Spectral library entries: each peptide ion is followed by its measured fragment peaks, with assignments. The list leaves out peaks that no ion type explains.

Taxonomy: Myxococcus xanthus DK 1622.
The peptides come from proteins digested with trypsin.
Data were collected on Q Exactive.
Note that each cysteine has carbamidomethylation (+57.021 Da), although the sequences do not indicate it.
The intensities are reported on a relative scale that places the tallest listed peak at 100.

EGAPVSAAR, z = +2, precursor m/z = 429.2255
60.046/1.9 [imm(S)]
70.066/100.0 [imm(P)]
72.082/41.5 [imm(V)]
84.045/7.3 [imm(E-H2O)]
101.072/6.5 [int(GA-CO)]
102.056/12.8 [a1]
112.087/3.2 [imm(R-NH3)]
115.087/7.8 [int(AA-CO)]
129.066/2.2 [int(GA)]
141.103/3.0 [int(AP-CO)]
143.082/7.3 [int(AA)]
158.093/6.2 [y1-NH3]
159.076/7.3 [a2]
159.112/1.8 [int(VS-CO)]
169.061/10.7 [b2-H2O]
169.097/5.3 [int(AP)]
169.134/60.4 [int(PV-CO)]
175.119/24.4 [y1]
187.071/27.4 [b2]
187.108/1.5 [int(VS)]
197.129/17.3 [int(PV)]
226.119/2.5 [int(GAP)]
229.130/5.1 [y2-NH3]
230.113/5.9 [a3]
240.098/5.3 [b3-H2O]
246.156/4.9 [y2]
284.160/17.9 [int(PVS)]
291.671/5.9 [y6-H2O++]
300.677/69.4 [y6++]
317.194/8.6 [y3]
337.150/5.9 [b4-H2O]
355.199/5.5 [int(APVS)]
404.226/90.0 [y4]
503.295/34.0 [y5]
600.346/54.5 [y6]
671.381/3.0 [y7]
Chance of being right: 0.99

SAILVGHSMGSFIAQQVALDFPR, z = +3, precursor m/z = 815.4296
175.119/11.8 [y1]
185.129/6.6 [int(AI)]
200.103/21.3 [int(AQ)]
200.139/4.7 [int(QV-CO)]
227.175/1.8 [int(IL)]
228.134/3.2 [int(QV)]
233.165/3.6 [int(FI-CO)]
255.145/15.5 [y2-NH3]
257.125/12.0 [int(QQ)]
261.159/2.8 [int(FI)]
272.171/29.7 [y2]
299.170/2.1 [int(QVA)]
300.153/2.8 [int(ALD)]
313.186/3.3 [int(IAQ)]
328.161/12.7 [int(AQQ)]
356.193/2.3 [int(QQV)]
367.234/2.3 [b4-H2O]
385.244/10.3 [b4]
402.212/4.0 [y3-NH3]
419.240/72.9 [y3]
427.231/3.2 [int(AQQV)]
456.318/1.8 [a5]
464.258/4.5 [y8-H2O++]
484.313/5.4 [b5]
511.758/6.9 [b11-H2O++]
520.765/4.0 [b11++]
528.284/11.4 [y9-H2O++]
534.267/28.2 [y4]
585.292/9.4 [b12-H2O++]
594.296/4.8 [b12++]
647.351/34.4 [y5]
650.399/4.1 [a7]
650.840/5.7 [b13++]
678.394/7.8 [b7]
686.356/2.2 [b14++]
718.387/100.0 [y6]
765.423/7.7 [b8]
817.458/65.7 [y7]
863.954/3.0 [b17++]
878.455/5.1 [b9-H2O]
896.462/8.5 [b9]
927.504/4.4 [y8-H2O]
928.490/13.7 [y8-NH3]
945.514/41.7 [y8]
953.486/8.8 [b10]
1022.507/25.8 [b11-H2O]
1040.518/24.6 [b11]
1055.559/2.4 [y9-H2O]
1056.546/11.5 [y9-NH3]
1073.573/28.2 [y9]
1127.580/6.2 [y10-NH3]
1144.613/33.4 [y10]
1159.591/7.5 [a12]
1169.577/35.8 [b12-H2O]
1187.587/45.8 [b12]
1257.692/3.8 [y11]
1272.680/3.4 [a13]
1282.653/2.7 [b13-H2O]
1300.670/29.0 [b13]
1353.691/2.0 [b14-H2O]
1371.708/23.9 [b14]
1499.766/8.1 [b15]
Chance of being right: 0.99